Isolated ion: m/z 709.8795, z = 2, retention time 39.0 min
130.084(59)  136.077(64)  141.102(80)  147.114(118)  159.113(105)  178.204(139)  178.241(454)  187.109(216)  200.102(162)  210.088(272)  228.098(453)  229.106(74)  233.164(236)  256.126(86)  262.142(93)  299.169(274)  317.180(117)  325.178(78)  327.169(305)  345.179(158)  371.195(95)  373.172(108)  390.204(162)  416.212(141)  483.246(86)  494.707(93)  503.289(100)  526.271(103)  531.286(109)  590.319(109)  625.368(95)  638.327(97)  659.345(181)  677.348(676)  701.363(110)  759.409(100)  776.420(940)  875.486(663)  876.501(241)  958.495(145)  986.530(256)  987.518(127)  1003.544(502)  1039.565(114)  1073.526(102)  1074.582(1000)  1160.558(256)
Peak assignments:
m/z 147.11: y1
m/z 262.14: y2
m/z 390.20: y3
m/z 503.29: y4
m/z 590.32: y5
m/z 677.35: y6
m/z 776.42: y7
m/z 875.49: y8
m/z 1003.54: y9
m/z 1074.58: y10
m/z 345.18: b4
m/z 416.21: b5
m/z 130.08: y1-NH3
m/z 373.17: y3-NH3
m/z 659.35: y6-H2O
m/z 986.53: y9-NH3
m/z 228.10: b3-H2O
m/z 327.17: b4-H2O
m/z 526.27: b6-H2O
m/z 701.36: precursor-NH3++
m/z 159.11: internal SV-CO
m/z 187.11: internal SV
m/z 200.10: internal AQ
Sequences that fit:
- ASSVAQVVSSLQDK 99%
Modifications: none
Molecular formula: C59H103N17O23
Share of listed intensity explained: 66%
Backbone bonds with an ion: 10 of 13
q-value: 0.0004
Residues the ladder does not order: A1-V4

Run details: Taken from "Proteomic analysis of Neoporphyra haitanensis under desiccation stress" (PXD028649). Taxonomy: Pyropia haitanensis. The protein sample was treated with trypsin for digestion. Fragmentation: HCD; instrument: Orbitrap Fusion Lumos.